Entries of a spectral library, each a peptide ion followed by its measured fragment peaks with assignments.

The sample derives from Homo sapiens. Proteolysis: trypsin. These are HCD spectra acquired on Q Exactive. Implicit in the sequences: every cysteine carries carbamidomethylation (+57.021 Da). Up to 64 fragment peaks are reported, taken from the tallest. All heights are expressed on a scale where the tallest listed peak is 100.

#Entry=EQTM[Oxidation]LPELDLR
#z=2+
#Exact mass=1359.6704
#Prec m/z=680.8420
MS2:
moz=102.055, rel=4, id=a1; moz=110.071, rel=1; moz=120.081, rel=3;
moz=129.066, rel=7; moz=129.102, rel=4; moz=136.076, rel=4;
moz=147.076, rel=3; moz=147.113, rel=1; moz=175.119, rel=9, id=y1;
moz=212.103, rel=2; moz=214.053, rel=3; moz=223.071, rel=2;
moz=227.102, rel=2, id=internal PE; moz=230.113, rel=2, id=a2; moz=231.080, rel=3, id=internal TM[Oxidation]-18;
moz=231.113, rel=2; moz=233.132, rel=3; moz=240.098, rel=11, id=b2-18;
moz=241.082, rel=3, id=b2-17; moz=249.090, rel=9, id=internal TM[Oxidation]; moz=258.108, rel=6, id=b2;
moz=288.203, rel=37, id=y2; moz=297.119, rel=3; moz=303.878, rel=1;
moz=323.135, rel=11; moz=324.119, rel=2; moz=341.145, rel=12, id=b3-18;
moz=359.156, rel=2, id=b3; moz=360.122, rel=1; moz=362.174, rel=4, id=internal TM[Oxidation]L;
moz=371.708, rel=3, id=y6^2+; moz=373.150, rel=1; moz=378.177, rel=8;
moz=390.177, rel=2; moz=396.188, rel=2; moz=403.229, rel=4, id=y3;
moz=444.154, rel=4; moz=455.214, rel=3, id=internal PELD; moz=470.170, rel=18;
moz=471.155, rel=3; moz=488.180, rel=15, id=b4-18; moz=506.189, rel=2, id=b4;
moz=516.314, rel=6, id=y4; moz=546.288, rel=2; moz=601.265, rel=2, id=b5-18;
moz=617.323, rel=6; moz=630.831, rel=1; moz=639.836, rel=5;
moz=645.355, rel=5, id=y5; moz=648.841, rel=1, id=precursor-64^2+; moz=671.846, rel=2;
moz=724.397, rel=1, id=y6-18; moz=725.382, rel=2, id=y6-17; moz=742.407, rel=100, id=y6;
moz=745.419, rel=5; moz=855.492, rel=24, id=y7; moz=858.501, rel=1;
moz=859.507, rel=2; moz=938.528, rel=6, id=y8-64; moz=946.491, rel=2;
moz=991.468, rel=2; moz=1002.528, rel=7, id=y8; moz=1039.577, rel=14, id=y9-64;
moz=1103.574, rel=12, id=y9
$$$$
Certainty: 0.99

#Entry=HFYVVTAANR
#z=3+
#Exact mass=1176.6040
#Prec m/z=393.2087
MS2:
moz=101.071, rel=2; moz=110.071, rel=35, id=immonium H; moz=112.087, rel=3, id=immonium R-17;
moz=115.087, rel=4, id=internal AA-28; moz=120.081, rel=12, id=immonium F; moz=129.102, rel=2;
moz=136.075, rel=5, id=immonium Y; moz=143.081, rel=3, id=internal AA; moz=145.097, rel=16, id=internal TA-28;
moz=157.072, rel=3; moz=158.092, rel=6, id=y1-17; moz=173.092, rel=9, id=internal TA;
moz=173.128, rel=3, id=internal VT-28; moz=175.119, rel=25, id=y1; moz=183.113, rel=2, id=internal VT-18;
moz=186.087, rel=3, id=internal AN; moz=201.123, rel=3, id=internal VT; moz=210.605, rel=3;
moz=212.103, rel=2; moz=212.117, rel=3; moz=215.648, rel=2;
moz=216.122, rel=2, id=y4^2+; moz=229.129, rel=3; moz=238.082, rel=2;
moz=244.129, rel=2, id=internal TAA; moz=255.108, rel=7; moz=257.139, rel=21, id=a2;
moz=260.139, rel=5; moz=266.645, rel=3, id=y5^2+; moz=272.135, rel=15, id=y2-17;
moz=272.171, rel=2; moz=283.143, rel=5, id=internal FY-28; moz=285.134, rel=59, id=b2;
moz=289.161, rel=13, id=y2; moz=311.138, rel=8, id=internal FY; moz=325.161, rel=2;
moz=326.145, rel=5; moz=343.172, rel=8, id=y3-17; moz=360.198, rel=53, id=y3;
moz=384.202, rel=2; moz=386.710, rel=4; moz=387.206, rel=3, id=precursor-18^3+;
moz=400.197, rel=2; moz=410.206, rel=3, id=internal FYV; moz=414.208, rel=5, id=y4-17;
moz=430.186, rel=62, id=b3-18; moz=431.235, rel=66, id=y4; moz=448.197, rel=64, id=b3;
moz=462.266, rel=5; moz=488.257, rel=7; moz=499.262, rel=12;
moz=514.273, rel=5, id=y5-18; moz=515.254, rel=5, id=y5-17; moz=519.270, rel=17, id=a4;
moz=529.253, rel=2, id=b4-18; moz=532.282, rel=100, id=y5; moz=542.267, rel=4;
moz=547.265, rel=69, id=b4; moz=613.340, rel=6, id=y6-18; moz=618.339, rel=5, id=a5;
moz=631.350, rel=7, id=y6; moz=646.333, rel=13, id=b5; moz=712.409, rel=3, id=y7-18;
moz=729.368, rel=4, id=b6-18
$$$$
Certainty: 0.99

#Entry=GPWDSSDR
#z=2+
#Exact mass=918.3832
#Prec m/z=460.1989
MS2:
moz=110.071, rel=2; moz=112.087, rel=2, id=immonium R-17; moz=116.071, rel=1;
moz=125.071, rel=4; moz=127.087, rel=72, id=a2; moz=128.070, rel=1;
moz=129.102, rel=6; moz=130.065, rel=3; moz=132.081, rel=2;
moz=154.097, rel=2; moz=155.081, rel=46, id=b2; moz=158.092, rel=3, id=y1-17;
moz=159.091, rel=31, id=immonium W; moz=170.060, rel=5; moz=175.119, rel=29, id=y1;
moz=194.092, rel=2; moz=256.144, rel=6, id=internal PW-28; moz=273.119, rel=3, id=y2-17;
moz=284.139, rel=6, id=internal PW; moz=285.086, rel=3; moz=290.145, rel=2, id=y2;
moz=295.154, rel=1; moz=312.177, rel=1; moz=313.165, rel=4, id=a3;
moz=323.150, rel=1, id=b3-18; moz=341.161, rel=5, id=b3; moz=360.151, rel=2, id=y3-17;
moz=365.643, rel=1; moz=367.197, rel=2; moz=372.659, rel=2;
moz=374.648, rel=7, id=y6-17^2+; moz=377.177, rel=6, id=y3; moz=399.165, rel=3, id=internal PWD;
moz=429.680, rel=2; moz=431.687, rel=14, id=y7^2+; moz=435.681, rel=2;
moz=440.237, rel=2; moz=444.686, rel=3; moz=446.200, rel=3, id=y4-18;
moz=447.182, rel=2, id=y4-17; moz=451.192, rel=2, id=precursor-18^2+; moz=451.258, rel=1;
moz=451.688, rel=2, id=precursor-17^2+; moz=456.186, rel=3, id=b4; moz=464.209, rel=60, id=y4;
moz=548.274, rel=1; moz=553.319, rel=5; moz=561.225, rel=5, id=y5-18;
moz=562.208, rel=4, id=y5-17; moz=579.236, rel=91, id=y5; moz=589.220, rel=2;
moz=618.248, rel=2; moz=634.241, rel=1; moz=668.344, rel=3;
moz=731.263, rel=2; moz=747.305, rel=4, id=y6-18; moz=748.290, rel=5, id=y6-17;
moz=765.314, rel=100, id=y6; moz=775.299, rel=3; moz=819.426, rel=2
$$$$
Certainty: 0.99

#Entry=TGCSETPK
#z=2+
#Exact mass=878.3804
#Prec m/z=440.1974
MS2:
moz=101.107, rel=4, id=immonium K; moz=102.055, rel=4, id=immonium E; moz=110.050, rel=5;
moz=113.071, rel=8; moz=115.050, rel=4; moz=116.016, rel=5;
moz=129.102, rel=52, id=y1-18; moz=130.086, rel=9, id=y1-17; moz=131.081, rel=51, id=a2;
moz=133.043, rel=59, id=immonium C(cam); moz=141.065, rel=5, id=b2-18; moz=147.113, rel=18, id=y1;
moz=155.081, rel=5; moz=159.076, rel=53, id=b2; moz=175.119, rel=4;
moz=176.103, rel=8; moz=183.076, rel=6; moz=189.087, rel=4, id=internal SE-28;
moz=190.064, rel=4, id=internal GC-28; moz=195.113, rel=4; moz=201.033, rel=5;
moz=213.123, rel=5; moz=217.082, rel=7, id=internal SE; moz=218.059, rel=7, id=internal GC;
moz=222.123, rel=4; moz=226.155, rel=18, id=y2-18; moz=240.134, rel=36;
moz=241.117, rel=4; moz=244.165, rel=99, id=y2; moz=248.070, rel=6, id=internal CS;
moz=258.145, rel=58; moz=272.142, rel=5, id=y5-18^2+; moz=286.151, rel=16;
moz=291.111, rel=5, id=a3; moz=301.095, rel=4, id=b3-18; moz=301.186, rel=6;
moz=318.130, rel=6, id=internal SET; moz=319.107, rel=11, id=b3; moz=335.163, rel=3;
moz=345.213, rel=29, id=y3; moz=352.157, rel=7, id=y6-18^2+; moz=359.100, rel=4, id=internal CSE-18;
moz=361.162, rel=24, id=y6^2+; moz=377.112, rel=7, id=internal CSE; moz=422.202, rel=9;
moz=423.186, rel=5; moz=431.191, rel=5, id=precursor-18^2+; moz=438.233, rel=4;
moz=456.245, rel=7, id=y4-18; moz=460.148, rel=4; moz=474.256, rel=12, id=y4;
moz=478.160, rel=9, id=internal CSET; moz=517.169, rel=6, id=b5-18; moz=535.179, rel=6, id=b5;
moz=543.276, rel=15, id=y5-18; moz=561.287, rel=84, id=y5; moz=564.272, rel=5;
moz=618.208, rel=4; moz=663.339, rel=3; moz=703.306, rel=10, id=y6-18;
moz=704.294, rel=6, id=y6-17; moz=721.316, rel=83, id=y6; moz=760.327, rel=11, id=y7-18;
moz=778.338, rel=100, id=y7
$$$$
Certainty: 0.99